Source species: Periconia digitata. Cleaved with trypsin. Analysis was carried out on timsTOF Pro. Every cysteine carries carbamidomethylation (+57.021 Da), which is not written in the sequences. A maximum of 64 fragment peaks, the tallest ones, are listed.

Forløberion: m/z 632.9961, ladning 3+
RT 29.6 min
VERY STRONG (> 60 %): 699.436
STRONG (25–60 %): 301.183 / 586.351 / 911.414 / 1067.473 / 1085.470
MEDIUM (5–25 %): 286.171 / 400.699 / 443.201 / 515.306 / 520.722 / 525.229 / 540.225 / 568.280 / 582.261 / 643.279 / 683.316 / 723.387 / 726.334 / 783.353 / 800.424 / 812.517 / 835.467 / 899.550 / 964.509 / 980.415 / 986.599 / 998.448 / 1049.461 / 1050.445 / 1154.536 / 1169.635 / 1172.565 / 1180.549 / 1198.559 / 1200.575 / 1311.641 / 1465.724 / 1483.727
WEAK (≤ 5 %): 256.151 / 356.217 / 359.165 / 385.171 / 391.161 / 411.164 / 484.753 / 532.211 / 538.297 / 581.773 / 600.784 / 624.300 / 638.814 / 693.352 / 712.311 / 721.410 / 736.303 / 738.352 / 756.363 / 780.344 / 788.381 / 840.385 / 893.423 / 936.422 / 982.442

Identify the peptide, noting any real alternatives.
AFSHPWGQSSIIATIPGK (99%)

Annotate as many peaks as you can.
301.183  y3
515.306  y5
586.351  y6
699.436  y7
812.517  y8
899.550  y9
986.599  y10
443.201  b4
726.334  b6
783.353  b7
911.414  b8
998.448  b9
1085.470  b10
1198.559  b11
1311.641  b12
1483.727  b14
980.415  b9-H2O
1067.473  b10-H2O
1180.549  b11-H2O
683.316  b13-NH3++
1465.724  b14-H2O
643.279  PWGQSS internal

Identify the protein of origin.
Peptide hydrolase (PDIGIT_LOCUS10256, A0A9W4UIE8), residues 156 to 173.

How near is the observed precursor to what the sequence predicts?
Error in ppm: -12.1 (calculated m/z 633.0037).

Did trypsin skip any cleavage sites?
Missed cleavages: none.

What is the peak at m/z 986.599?
At m/z 986.599 the ion is y10, which denotes the last 10 residues (SSIIATIPGK), charge 1+.